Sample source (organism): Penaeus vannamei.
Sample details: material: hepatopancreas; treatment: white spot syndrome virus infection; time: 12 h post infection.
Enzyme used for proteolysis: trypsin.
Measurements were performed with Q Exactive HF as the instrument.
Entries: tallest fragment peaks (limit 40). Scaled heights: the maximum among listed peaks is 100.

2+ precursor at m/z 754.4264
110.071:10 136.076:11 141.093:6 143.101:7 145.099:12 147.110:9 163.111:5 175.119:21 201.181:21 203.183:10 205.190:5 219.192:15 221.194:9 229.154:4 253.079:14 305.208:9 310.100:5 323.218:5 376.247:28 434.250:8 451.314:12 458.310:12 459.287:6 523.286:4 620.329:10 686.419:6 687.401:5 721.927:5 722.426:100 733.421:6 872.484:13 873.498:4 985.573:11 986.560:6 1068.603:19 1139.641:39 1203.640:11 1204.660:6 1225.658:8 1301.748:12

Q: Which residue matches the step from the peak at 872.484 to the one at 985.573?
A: Between the peaks lies a gap of 113.089, matching leucine or isoleucine (L/I), for which the residue mass is 113.084.

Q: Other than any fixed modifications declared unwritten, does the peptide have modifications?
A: Yes, record an iTRAQ 8-plex tag on the N-terminus and oxidation on M2.

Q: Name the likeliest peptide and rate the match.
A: (itraq8)-AM(ox)LGEVEGLLR (prob. 0.99)

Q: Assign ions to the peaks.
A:
  175.12 y1
  458.31 y4
  686.42 y6
  872.48 y8
  985.57 y9
  376.25 b1
  523.29 b2
  1068.60 y10-CH4SO
  459.29 b2-CH4SO
  722.43 precursor-CH4SO++